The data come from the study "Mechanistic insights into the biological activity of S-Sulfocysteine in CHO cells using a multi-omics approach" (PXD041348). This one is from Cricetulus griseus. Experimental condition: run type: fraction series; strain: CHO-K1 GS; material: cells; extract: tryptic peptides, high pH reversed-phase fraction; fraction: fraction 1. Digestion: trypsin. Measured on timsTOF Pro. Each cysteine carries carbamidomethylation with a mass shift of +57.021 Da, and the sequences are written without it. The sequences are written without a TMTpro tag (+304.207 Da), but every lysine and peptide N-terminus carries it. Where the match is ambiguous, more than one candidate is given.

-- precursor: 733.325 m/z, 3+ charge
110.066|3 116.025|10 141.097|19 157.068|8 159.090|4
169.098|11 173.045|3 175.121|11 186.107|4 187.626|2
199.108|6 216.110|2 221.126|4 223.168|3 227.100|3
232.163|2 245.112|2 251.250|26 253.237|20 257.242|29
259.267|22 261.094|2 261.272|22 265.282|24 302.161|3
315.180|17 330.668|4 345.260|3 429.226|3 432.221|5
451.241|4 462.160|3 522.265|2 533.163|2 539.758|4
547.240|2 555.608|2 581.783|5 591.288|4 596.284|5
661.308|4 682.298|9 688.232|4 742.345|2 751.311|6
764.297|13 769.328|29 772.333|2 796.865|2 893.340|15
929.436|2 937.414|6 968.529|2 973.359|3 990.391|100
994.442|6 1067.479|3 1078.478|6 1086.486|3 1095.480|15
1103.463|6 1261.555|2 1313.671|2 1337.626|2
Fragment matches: 169.098 internal-PA, 175.121 y1, 199.108 internal-PE-CO, 227.100 internal-PE, 432.221 y4, 522.265 b2, 547.240 y5, 682.298 b3, 751.311 b4-H2O, 764.297 y7, 769.328 b4, 893.340 y8, 937.414 b6, 973.359 y9-NH3, 990.391 y9, 994.442 b7, 1095.480 b8, 1103.463 y10, 1261.555 y12
Top hit: CGCSPAGTLPEGCDEAGR (prob. 0.99)
Modifications: only the fixed ones
Theoretical neutral mass: 2196.9523 Da
Matched intensity: 45%
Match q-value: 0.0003
Source protein: Laminin subunit alpha-5 (Lama5, G3HGW6)
Residues whose order the peaks leave open: C1-G2, P5-A6, G12-C13, E15-G17